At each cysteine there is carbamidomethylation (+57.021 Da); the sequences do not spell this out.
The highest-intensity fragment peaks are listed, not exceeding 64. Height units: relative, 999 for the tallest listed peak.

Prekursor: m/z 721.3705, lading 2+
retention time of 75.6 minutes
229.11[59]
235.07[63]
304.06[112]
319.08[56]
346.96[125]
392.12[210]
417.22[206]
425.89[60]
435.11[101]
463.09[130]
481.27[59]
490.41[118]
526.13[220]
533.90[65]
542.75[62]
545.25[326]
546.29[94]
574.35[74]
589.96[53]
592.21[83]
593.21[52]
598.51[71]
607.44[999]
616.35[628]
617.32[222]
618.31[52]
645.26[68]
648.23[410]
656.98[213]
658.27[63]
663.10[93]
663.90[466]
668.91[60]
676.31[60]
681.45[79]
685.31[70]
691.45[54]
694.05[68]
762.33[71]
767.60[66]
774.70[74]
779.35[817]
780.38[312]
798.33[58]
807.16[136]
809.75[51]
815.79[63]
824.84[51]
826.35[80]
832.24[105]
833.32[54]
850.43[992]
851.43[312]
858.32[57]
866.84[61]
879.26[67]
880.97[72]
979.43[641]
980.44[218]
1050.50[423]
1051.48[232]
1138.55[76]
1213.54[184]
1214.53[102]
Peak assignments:
607.44  y10^2
850.43  y7
779.35  y6
979.43  y8
616.35  y5
663.90  y11^2
1050.50  y9
648.23  b11^2
545.25  y4
780.38  y6+i
851.43  y7+i
1051.48  y9+i
617.32  y5+i
526.13  y9^2
980.44  y8+i
392.12  b3
417.22  y3
1213.54  y10
463.09  b4
490.41  y8^2
304.06  y2
1214.53  y10+i
435.11  a4
546.29  y4+i
663.10  b6
592.21  b5
826.35  b7
1138.55  b10
762.33  y6-NH3
645.26  b6-H2O
879.26  b8-H2O
425.89  y7^2
229.11  b2
798.33  a7
Rank 1: DIYAEAYAKIRE (99%)
Mods: none; Precursor mass error: +1.1 ppm; Share of listed intensity explained: 81%; Observed mass: 1440.726 Da

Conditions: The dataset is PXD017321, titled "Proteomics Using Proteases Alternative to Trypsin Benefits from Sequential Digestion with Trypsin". Source organism: Schizosaccharomyces pombe OY26. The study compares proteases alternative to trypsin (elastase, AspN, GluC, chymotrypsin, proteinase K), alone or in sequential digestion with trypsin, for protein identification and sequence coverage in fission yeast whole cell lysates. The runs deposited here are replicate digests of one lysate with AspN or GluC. Sample details: strain: oy26; material: whole cell lysate; extract: in-gel digest with AspN. Proteins were proteolysed with Asp-N. MS2 spectra: CID, acquired on LTQ Orbitrap Elite. Fragment m/z values are accurate only to about 0.5.